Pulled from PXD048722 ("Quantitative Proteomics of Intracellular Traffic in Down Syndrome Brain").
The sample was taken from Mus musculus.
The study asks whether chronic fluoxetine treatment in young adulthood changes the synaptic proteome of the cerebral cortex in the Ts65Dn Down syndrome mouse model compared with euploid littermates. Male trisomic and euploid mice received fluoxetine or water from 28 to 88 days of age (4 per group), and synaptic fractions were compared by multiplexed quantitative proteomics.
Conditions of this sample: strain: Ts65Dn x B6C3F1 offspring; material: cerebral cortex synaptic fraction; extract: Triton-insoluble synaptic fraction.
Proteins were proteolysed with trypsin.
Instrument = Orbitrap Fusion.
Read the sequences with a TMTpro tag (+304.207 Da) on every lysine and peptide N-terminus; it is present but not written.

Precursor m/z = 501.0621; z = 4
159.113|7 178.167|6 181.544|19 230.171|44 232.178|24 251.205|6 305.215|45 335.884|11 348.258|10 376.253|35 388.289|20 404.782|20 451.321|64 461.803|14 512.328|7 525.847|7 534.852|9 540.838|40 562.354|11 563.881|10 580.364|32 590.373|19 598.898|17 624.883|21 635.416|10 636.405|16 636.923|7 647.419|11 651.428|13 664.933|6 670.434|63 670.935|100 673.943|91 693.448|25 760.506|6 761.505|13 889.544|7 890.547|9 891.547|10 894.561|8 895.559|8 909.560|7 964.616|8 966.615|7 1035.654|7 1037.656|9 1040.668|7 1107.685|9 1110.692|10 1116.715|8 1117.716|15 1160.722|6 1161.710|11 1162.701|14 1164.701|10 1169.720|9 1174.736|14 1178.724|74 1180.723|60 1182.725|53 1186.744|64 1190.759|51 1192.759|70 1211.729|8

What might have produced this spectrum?
- AKNTGVSVGQK (prob. 99%)

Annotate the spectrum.
305.215 is tag ion; 348.258 is a1; 376.253 is b1; 404.782 is b2²⁺; 451.321 is y1; 461.803 is b3²⁺; 512.328 is b4²⁺; 540.838 is b5²⁺; 562.354 is y2-NH3; 590.373 is b6²⁺; 624.883 is b7-H2O²⁺; 636.405 is y3